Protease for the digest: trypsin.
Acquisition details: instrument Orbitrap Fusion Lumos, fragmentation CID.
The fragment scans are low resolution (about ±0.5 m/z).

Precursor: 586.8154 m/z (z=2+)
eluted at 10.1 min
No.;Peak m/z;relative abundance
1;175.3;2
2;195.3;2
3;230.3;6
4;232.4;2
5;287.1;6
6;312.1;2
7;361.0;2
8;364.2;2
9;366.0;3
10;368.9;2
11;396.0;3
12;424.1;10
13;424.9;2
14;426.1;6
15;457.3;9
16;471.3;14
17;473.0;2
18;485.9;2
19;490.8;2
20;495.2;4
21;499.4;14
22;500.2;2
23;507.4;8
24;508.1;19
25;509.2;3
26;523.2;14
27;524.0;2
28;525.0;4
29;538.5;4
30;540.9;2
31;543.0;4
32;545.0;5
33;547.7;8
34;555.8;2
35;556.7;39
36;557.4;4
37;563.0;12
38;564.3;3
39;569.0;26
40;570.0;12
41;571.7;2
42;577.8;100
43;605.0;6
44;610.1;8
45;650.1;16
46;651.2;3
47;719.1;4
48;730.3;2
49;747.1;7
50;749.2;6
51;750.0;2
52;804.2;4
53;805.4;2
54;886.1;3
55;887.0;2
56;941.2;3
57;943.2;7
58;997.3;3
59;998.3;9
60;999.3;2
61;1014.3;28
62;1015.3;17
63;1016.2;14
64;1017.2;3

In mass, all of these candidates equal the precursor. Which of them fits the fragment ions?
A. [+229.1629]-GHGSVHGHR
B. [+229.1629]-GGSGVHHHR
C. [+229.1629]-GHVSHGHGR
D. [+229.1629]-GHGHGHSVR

C = [+229.1629]-GHVSHGHGR.

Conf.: 99%
Marked peaks:
- 287.1: b1
- 368.9: y3
- 396.0: a2
- 424.1: b2
- 424.9: b2 13C
- 426.1: y4
- 471.3: b7^2
- 495.2: a3
- 523.2: b3
- 524.0: b3 13C
- 563.0: y5
- 577.8: p-18^2
- 610.1: b4
- 650.1: y6
- 651.2: y6 13C
- 747.1: b5
- 749.2: y7
- 750.0: y7 13C
- 804.2: b6
- 941.2: b7
- 998.3: b8
- 999.3: b8 13C